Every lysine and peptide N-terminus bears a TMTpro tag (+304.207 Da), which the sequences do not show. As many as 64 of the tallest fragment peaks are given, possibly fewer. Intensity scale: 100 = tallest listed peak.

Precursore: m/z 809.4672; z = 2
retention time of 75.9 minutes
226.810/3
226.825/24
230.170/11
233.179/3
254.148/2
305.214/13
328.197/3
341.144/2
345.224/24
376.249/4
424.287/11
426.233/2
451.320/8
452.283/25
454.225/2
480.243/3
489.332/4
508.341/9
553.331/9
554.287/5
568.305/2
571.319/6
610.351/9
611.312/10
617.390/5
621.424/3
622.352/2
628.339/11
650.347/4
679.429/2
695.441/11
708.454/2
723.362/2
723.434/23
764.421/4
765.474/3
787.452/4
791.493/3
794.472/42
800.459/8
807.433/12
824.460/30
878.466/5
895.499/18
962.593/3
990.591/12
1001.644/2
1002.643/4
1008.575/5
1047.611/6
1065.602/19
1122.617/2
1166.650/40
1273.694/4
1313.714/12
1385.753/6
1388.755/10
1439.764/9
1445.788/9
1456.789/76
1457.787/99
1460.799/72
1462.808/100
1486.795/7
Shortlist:
1. FTGLAPVGPEGLR | 99%
Theoretical neutral mass: 1616.9211 Da
Precursor mass error: -0.8 ppm
Matched intensity: 41%
Taxon: Bdellovibrio bacteriovorus
Peaks accounted for:
  254.15 int(PVG)
  305.21 tag ion
  328.20 y3-17
  341.14 int(GPEG)
  345.22 y3
  424.29 a1
  452.28 b1
  480.24 int(PVGPE)
  553.33 b2
  554.29 y5-17
  571.32 y5
  610.35 b3
  611.31 y6-17
  628.34 y6
  695.44 a4
  723.43 b4
  794.47 b5
  800.46 prec-18(2+)
  807.43 y8-17
  824.46 y8
  878.47 y9-17
  895.50 y9
  962.59 a7
  990.59 b7
  1008.58 y10
  1047.61 b8
  1065.60 y11
  1166.65 y12

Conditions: Biological source: Bdellovibrio bacteriovorus HD100. The sample: strain: HD100 and K-12 MG1655; material: cell pellet; genotype: wild type; medium: Ca/HEPES buffer. Proteins were digested with trypsin. Instrument | Orbitrap Fusion Lumos.